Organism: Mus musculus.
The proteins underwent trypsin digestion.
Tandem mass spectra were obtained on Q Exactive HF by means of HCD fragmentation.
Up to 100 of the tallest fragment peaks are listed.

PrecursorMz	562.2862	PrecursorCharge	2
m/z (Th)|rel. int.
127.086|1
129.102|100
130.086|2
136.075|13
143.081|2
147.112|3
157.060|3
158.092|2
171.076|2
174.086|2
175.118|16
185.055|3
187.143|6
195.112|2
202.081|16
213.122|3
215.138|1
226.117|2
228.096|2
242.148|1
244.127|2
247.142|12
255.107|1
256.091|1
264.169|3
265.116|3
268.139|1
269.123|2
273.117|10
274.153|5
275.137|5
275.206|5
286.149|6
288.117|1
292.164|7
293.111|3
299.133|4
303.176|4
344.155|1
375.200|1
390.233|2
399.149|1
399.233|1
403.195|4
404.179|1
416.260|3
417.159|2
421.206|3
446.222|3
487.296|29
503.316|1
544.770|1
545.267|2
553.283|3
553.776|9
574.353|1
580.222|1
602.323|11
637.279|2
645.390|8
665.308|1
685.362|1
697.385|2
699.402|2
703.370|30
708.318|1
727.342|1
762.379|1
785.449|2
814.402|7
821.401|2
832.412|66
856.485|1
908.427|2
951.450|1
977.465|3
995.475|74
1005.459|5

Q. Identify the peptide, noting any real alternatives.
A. KYETDAIQR
ID confidence: almost certain

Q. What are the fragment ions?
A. Imm-Y 136.075, y1-NH3 158.092, y1 175.118, internal IQ 242.148, a2 264.169, internal YE-CO 265.116, b2-H2O 274.153, b2-NH3 275.137, y2-NH3 286.149, internal TDA 288.117, b2 292.164, internal YE 293.111, y2 303.176, y3-NH3 399.233, b3-H2O 403.195, b3-NH3 404.179, y3 416.260, internal ETDA 417.159, b3 421.206, y4 487.296, precursor-H2O 2+ 553.283, precursor-NH3 2+ 553.776, y5 602.323, b5 637.279, y6-H2O 685.362, y6 703.370, b6 708.318, y7-H2O 814.402, b7 821.401, y7 832.412, y8-H2O 977.465, y8 995.475